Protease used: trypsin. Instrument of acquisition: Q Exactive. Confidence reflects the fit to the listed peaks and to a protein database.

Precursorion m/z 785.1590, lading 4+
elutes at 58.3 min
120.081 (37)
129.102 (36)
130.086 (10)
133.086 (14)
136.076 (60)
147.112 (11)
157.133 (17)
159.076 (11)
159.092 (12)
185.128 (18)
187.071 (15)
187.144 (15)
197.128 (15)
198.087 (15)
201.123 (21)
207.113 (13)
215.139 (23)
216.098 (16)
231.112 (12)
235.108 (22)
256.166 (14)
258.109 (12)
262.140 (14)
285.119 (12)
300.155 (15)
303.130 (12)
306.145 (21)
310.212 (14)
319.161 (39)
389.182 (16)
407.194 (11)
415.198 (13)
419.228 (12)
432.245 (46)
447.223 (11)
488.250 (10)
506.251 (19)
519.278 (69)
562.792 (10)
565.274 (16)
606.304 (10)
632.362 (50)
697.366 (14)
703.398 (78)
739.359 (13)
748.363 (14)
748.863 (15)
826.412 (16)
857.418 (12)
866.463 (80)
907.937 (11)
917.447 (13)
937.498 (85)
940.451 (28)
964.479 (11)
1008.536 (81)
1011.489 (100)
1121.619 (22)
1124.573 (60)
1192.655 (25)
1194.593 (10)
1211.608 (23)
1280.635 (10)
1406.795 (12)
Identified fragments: 147.112 -> y1 +K, 262.140 -> y2 +D, 319.161 -> y3 +G, 432.245 -> y4 +L, 519.278 -> y5 +S, 632.362 -> y6 +L, 703.398 -> y7 +A, 866.463 -> y8 +Y, 937.498 -> y9 +A, 1008.536 -> y10 +A, 1121.619 -> y11 +I, 1192.655 -> y12 +A, 1406.795 -> y14 +TL, 187.071 -> b2 +AD, 300.155 -> b3 +I, 447.223 -> b4 +F, 697.366 -> b6 +LH, 826.412 -> b7 +E, 940.451 -> b8 +N, 1011.489 -> b9 +A, 506.251 -> b9^2, 1124.573 -> b10 +L, 562.792 -> b10^2, 1211.608 -> b11 +S, 606.304 -> b11^2, 129.102 -> y1-18, 130.086 -> y1-17, 1280.635 -> b12-18, 748.363 -> b14-18^2, 857.418 -> b16-18^2, 907.937 -> b17-18^2, 964.479 -> b18-18^2, 159.076 -> a2, 419.228 -> a4, 157.133 -> internal-AL-28, 185.128 -> internal-AL, 187.144 -> internal-TL-28, 197.128 -> internal-TL-18, 198.087 -> internal-SQ-18, 201.123 -> internal-LS, 207.113 -> internal-AY-28, 215.139 -> internal-TL, 216.098 -> internal-SQ, 235.108 -> internal-AY, 256.166 -> internal-AIA, 285.119 -> internal-SSQ-18, 303.130 -> internal-SSQ, 306.145 -> internal-SAF, 407.194 -> internal-SAFT, 120.081 -> imm F, 136.076 -> imm Y, 748.863 -> b14-18^2 M+1
Peptide candidates:
  ADIFLHENALSSQSAFTLAIAAYALSLGDK | 0.99
Elemental formula: C142H221N35O45
Precursor error: -0.4 ppm
Backbone bonds with an ion: 22 of 29
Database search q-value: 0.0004
Neutral mass: 3136.607 Da
Residues the ladder does not order: A1-D2, L5-H6, S12-F16, T17-L18